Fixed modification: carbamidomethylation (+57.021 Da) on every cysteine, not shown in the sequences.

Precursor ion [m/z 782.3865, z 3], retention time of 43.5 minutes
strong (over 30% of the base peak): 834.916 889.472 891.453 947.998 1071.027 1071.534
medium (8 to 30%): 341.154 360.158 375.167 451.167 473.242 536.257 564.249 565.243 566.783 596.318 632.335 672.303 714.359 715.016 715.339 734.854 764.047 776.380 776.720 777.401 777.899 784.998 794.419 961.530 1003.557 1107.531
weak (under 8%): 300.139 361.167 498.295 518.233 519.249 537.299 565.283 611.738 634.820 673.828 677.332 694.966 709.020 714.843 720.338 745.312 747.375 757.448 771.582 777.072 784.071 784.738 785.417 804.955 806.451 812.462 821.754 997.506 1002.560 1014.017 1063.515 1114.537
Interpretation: GFN[+0.9840]MIIDGELDHLPEAAFNLK
Reliability: 0.85
Other contenders: other (0.15)
Modifications: deamidation on N3; Chemical formula: C106H161N25O33S; Calculated monoisotopic mass: 2344.1409 Da; Mass error: -1.4 ppm; Order taken from the database: G1-F2, N3-M4, G8-H12, P14-K21
What each peak is: int N[+0.9840]MI 360.158, b4 451.167, int N[+0.9840]MII 473.242, a5 536.257, b5 564.249, b12(2+) 672.303, b6 677.332, y19(3+) 714.359, b13-NH3(2+) 720.338, precursor-H2O(3+) 776.380, precursor-NH3(3+) 776.720, y14(2+) 777.401, y14(2+) isotope 777.899, y15(2+) 834.916, y8 889.472, y16(2+) 891.453, y17(2+) 947.998, y9 1002.560, y19(2+) 1071.027, y19(2+) isotope 1071.534

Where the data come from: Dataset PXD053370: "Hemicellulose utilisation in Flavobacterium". Source species: Flavobacterium sp. F52. Sample conditions: material: whole cells; medium: minimal A medium with glucose. Digestion of the proteins employed trypsin. The measurements were made on Orbitrap Fusion.